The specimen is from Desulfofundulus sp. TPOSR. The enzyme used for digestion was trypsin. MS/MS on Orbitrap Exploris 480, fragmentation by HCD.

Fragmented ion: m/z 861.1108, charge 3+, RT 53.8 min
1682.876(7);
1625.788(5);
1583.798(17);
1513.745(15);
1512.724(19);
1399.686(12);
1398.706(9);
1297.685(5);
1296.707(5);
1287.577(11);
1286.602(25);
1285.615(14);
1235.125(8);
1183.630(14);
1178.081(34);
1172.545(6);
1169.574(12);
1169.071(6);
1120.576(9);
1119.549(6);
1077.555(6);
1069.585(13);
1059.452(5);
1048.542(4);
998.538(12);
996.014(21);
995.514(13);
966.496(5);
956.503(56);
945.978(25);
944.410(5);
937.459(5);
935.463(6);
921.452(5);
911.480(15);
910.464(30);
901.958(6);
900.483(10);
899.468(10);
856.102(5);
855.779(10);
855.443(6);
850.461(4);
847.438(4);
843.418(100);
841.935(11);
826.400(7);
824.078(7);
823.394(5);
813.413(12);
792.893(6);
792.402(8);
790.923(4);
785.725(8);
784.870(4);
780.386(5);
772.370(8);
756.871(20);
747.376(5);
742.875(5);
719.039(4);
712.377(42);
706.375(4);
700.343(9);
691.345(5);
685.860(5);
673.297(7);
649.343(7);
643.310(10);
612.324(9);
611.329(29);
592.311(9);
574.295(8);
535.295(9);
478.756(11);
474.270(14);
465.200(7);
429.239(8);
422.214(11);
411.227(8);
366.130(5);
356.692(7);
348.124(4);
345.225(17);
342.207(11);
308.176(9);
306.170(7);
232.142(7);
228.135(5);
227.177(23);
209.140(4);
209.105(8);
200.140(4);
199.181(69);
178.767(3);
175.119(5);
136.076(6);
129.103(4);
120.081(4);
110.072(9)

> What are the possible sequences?
* LIDSYVAHVGDDINLIMTHELGR: 0.99

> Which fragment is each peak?
immonium H at 110.07, immonium Y at 136.08, y1 at 175.12, a2 at 199.18, int(IN-CO) at 200.14, int(AH) at 209.11, b2 at 227.18, int(IN) at 228.14, y2 at 232.14, y5++ at 306.17, int(VAH) at 308.18, b3 at 342.21, y3 at 345.23, int(DSY-H2O) at 348.12, y6++ at 356.69, int(DSY) at 366.13, b4-H2O at 411.23, y7++ at 422.21, b4 at 429.24, int(DSYV) at 465.20, y4 at 474.27, y8++ at 478.76, y9++ at 535.30, b5-H2O at 574.30, y10++ at 592.31, y5 at 611.33, b12++ at 643.31, y12++ at 706.38, y6 at 712.38, y20+++ at 747.38, b14++ at 756.87, y21+++ at 785.73, y14++ at 792.40, b15++ at 813.41, y7-NH3 at 826.40, y15++ at 841.94, y7 at 843.42, prec-NH3+++ at 855.44, prec-NH3+++ iso1 at 855.78, b8 at 899.47, y16-NH3++ at 901.96, y16++ at 910.46, y17-NH3++ at 937.46, y17++ at 945.98, y8 at 956.50, y18++ at 995.51, y18++ iso1 at 996.01, b9 at 998.54, y9 at 1069.59, y20++ at 1120.58, y21-H2O++ at 1169.07, y21-NH3++ at 1169.57, y21++ at 1178.08, y10 at 1183.63, b12 at 1285.62, y11 at 1296.71, b13 at 1398.71, b14 at 1512.72, y14 at 1583.80, y15 at 1682.88